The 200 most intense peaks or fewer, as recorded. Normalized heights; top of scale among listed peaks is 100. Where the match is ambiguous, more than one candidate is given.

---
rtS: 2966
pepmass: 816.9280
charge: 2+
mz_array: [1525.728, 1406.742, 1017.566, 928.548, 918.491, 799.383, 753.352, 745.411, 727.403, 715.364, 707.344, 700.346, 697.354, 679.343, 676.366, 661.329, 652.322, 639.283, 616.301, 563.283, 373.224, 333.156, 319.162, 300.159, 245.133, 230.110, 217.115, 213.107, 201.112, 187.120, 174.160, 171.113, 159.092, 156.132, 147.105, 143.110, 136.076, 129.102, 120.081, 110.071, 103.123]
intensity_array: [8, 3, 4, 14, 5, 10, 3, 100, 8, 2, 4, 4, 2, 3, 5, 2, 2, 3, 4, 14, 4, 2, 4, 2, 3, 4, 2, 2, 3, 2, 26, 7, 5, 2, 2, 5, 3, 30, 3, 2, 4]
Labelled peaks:
* 319.16 = y3
* 563.28 = y5
* 676.37 = y6
* 918.49 = y8
* 1017.57 = y9
* 171.11 = b2
* 300.16 = b3
* 616.30 = b6
* 715.36 = b7
* 697.35 = b7-H2O
* 120.08 = F immonium
Best candidate: VAESTQVLELPFKGD 0.99
Modified residues: none; Formula: C73H117N17O25; Calculated mass: 1631.8407 Da; Precursor error: +0.5 ppm; Intensity explained: 16%; Backbone bonds with an ion: 7 of 14; Cleavage: one end was not made by the enzyme; Order not fixed by the main ion series: V1-A2, S4-Q6, L8-E9, P11-F12, K13-D15

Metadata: The proteins were cleaved with trypsin.